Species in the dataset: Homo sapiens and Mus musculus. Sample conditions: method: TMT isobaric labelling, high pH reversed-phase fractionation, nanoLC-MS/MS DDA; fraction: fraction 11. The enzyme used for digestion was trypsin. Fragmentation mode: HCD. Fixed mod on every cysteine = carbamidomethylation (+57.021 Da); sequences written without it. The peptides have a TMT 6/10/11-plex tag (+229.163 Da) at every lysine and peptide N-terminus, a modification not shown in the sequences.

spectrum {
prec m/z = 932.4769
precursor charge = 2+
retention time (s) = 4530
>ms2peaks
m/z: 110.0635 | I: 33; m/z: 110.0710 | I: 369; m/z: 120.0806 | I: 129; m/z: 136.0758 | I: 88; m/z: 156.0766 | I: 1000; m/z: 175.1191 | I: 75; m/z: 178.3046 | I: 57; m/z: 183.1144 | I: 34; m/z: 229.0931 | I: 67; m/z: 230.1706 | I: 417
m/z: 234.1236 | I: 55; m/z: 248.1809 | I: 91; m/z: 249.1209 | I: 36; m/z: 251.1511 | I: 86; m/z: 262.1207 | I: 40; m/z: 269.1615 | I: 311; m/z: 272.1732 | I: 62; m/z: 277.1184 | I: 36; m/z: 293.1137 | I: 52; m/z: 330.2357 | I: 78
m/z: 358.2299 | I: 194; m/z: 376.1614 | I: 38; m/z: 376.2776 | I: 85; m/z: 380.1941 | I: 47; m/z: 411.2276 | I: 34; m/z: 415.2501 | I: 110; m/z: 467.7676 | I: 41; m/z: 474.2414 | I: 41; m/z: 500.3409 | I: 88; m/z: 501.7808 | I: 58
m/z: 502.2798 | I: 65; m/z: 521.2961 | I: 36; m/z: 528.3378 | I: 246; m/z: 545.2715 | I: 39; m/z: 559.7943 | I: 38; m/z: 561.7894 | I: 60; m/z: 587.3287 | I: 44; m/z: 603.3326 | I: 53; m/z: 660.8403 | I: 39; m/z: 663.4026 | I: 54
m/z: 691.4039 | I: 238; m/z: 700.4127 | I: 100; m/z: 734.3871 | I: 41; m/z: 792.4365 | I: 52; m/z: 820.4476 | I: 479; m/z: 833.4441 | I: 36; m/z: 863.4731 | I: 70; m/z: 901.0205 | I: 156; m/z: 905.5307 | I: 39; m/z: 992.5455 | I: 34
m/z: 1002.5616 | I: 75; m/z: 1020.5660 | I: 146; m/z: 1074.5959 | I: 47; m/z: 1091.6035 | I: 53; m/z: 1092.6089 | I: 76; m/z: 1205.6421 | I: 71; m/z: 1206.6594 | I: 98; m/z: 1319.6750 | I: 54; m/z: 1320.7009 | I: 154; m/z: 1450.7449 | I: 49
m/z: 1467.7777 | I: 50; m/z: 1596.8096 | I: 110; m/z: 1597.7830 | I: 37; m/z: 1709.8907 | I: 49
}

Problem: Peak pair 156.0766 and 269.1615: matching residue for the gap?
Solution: Taking the difference yields 113.0849, in agreement with leucine or isoleucine (L/I), residue mass 113.0841.

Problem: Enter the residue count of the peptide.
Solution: A total of 14 residues.

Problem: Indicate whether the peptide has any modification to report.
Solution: No modification to report.

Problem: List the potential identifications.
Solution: QGLYELSANNFELH (99%)

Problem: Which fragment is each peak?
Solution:
y1	156.0766
b5	820.4476
whole tag	230.1706
Imm-H	110.0710
y2	269.1615
b3	528.3378
b4	691.4039
b1	358.2299
b7	1020.5660
Imm-F	120.0806
b2	415.2501
Imm-Y	136.0758
a3	500.3409
y2-H2O	251.1511
a1	330.2357
b7-H2O	1002.5616
b9	1205.6421
internal NN	229.0931
internal NF-CO	234.1236
a4	663.4026
b10	1319.6750
b8	1091.6035
internal YE	293.1137
y3-H2O	380.1941
internal NF	262.1207
y4	545.2715
internal NNF	376.1614
internal FE	277.1184

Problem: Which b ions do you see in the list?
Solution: b1, b2, b3, b4, b5, b7, b8, b9 and b10.

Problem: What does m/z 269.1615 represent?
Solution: The peak at m/z 269.1615 is the ion y2, which here means the last 2 residues (LH), charge 1+.